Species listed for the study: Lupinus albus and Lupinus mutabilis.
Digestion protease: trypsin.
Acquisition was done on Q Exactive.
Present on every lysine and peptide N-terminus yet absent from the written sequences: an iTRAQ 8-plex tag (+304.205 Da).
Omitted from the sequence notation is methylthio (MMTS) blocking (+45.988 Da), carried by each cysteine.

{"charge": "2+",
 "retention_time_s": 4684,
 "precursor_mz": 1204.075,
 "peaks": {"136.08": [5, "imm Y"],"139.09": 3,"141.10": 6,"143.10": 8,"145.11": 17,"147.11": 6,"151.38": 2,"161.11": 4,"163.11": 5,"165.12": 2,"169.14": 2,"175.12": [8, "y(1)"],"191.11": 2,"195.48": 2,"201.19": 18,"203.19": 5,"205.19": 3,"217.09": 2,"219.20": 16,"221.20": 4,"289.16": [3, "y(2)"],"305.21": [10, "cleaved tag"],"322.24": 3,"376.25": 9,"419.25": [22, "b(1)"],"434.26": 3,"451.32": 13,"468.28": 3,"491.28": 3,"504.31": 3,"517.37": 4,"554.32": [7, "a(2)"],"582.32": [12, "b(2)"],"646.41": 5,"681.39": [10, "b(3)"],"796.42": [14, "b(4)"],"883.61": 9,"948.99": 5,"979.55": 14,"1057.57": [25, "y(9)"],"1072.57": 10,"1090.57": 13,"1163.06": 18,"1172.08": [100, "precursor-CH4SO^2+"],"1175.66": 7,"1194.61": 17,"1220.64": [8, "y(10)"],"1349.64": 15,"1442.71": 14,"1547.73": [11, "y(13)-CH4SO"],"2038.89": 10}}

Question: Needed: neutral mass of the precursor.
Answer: Take the m/z, subtract 1.00728, multiply what remains by 2, and you get 2406.135 Da.

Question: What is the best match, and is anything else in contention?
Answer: NYVDM[+15.9949]DEYPVTTELQNR (secure, 99%)